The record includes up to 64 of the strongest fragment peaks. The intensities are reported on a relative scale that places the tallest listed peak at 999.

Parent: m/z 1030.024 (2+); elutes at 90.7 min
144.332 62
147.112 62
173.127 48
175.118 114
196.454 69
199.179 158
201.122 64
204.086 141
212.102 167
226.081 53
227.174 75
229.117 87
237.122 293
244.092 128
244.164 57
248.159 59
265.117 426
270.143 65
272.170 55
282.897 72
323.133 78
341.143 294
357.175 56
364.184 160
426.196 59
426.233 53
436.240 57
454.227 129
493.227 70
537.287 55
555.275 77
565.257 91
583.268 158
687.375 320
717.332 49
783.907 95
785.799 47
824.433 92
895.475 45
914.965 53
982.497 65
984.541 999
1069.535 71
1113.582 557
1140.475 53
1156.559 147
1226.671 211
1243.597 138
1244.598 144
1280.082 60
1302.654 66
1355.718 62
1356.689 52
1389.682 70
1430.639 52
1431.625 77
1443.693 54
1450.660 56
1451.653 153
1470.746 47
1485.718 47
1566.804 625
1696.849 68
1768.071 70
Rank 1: TYVEPNEIEPSLPQSTVR
Match probability: 0.99
Next best: none found
Modified residues: none
Molecular formula: C90H143N23O32
Matched intensity: 64%
Cleavages seen: 9 of 17
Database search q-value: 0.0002
Protein match: 1-phosphatidylinositol 4,5-bisphosphate phosphodiesterase gamma (plcg2, A0A671USD7)
Location: 747-764
Taxon: Sparus aurata
Precursor neutral mass: 2058.033 Da
Peak identities:
| m/z | ion |
|---|---|
| 984.541 | y9 |
| 1566.804 | y14 |
| 1113.582 | y10 |
| 265.117 | b2 |
| 687.375 | y6 |
| 341.143 | internal-EPN |
| 237.122 | a2 |
| 1226.671 | y11 |
| 212.102 | internal-PN |
| 364.184 | b3 |
| 583.268 | internal-PNEIE |
| 454.227 | internal-PNEI |
| 244.092 | internal-NE |
| 175.118 | y1 |
| 783.907 | y14++ |
| 229.117 | internal-VE |
| 323.133 | internal-EPN-H2O |
| 493.227 | b4 |
| 201.122 | internal-SL |
| 1355.718 | y12 |
| 357.175 | internal-NEI |
| 426.233 | internal-SLPQ |
| 226.081 | internal-NE-H2O |
| 173.127 | internal-SL-CO |

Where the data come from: Origin (species): Sparus aurata. Digested with trypsin. Acquisition instrument: Q Exactive.